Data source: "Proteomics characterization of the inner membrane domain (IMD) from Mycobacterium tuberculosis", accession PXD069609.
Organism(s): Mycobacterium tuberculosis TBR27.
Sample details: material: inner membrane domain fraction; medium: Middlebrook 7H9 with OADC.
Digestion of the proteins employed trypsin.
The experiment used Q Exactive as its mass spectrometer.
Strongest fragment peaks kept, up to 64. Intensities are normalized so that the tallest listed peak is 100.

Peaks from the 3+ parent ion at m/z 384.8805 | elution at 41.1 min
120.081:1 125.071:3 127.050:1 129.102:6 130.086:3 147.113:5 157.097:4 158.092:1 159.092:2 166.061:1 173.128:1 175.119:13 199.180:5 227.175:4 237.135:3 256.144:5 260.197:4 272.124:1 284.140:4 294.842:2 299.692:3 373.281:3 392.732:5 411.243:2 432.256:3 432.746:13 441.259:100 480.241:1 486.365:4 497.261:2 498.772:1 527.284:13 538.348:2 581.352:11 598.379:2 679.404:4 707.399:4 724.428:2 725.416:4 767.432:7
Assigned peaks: [(175.119, "y1"), (598.379, "y5"), (299.692, "y5^2"), (392.732, "y6^2"), (441.259, "y7^2"), (498.772, "y8^2"), (527.284, "y9^2"), (157.097, "b2"), (272.124, "b3"), (158.092, "y1-NH3"), (581.352, "y5-NH3"), (767.432, "y6-NH3"), (432.746, "y7-NH3^2"), (129.102, "a2"), (256.144, "int. PW-CO"), (284.140, "int. PW"), (497.261, "int. PWGR"), (707.399, "int. PWGRPL"), (159.092, "imm. W")]
Candidate: VGDPWGRPLR
P(correct): 0.99
Theoretical neutral mass: 1151.6200 Da
Precursor neutral mass: 1151.620 Da
Stretches of unproven order: G6-L9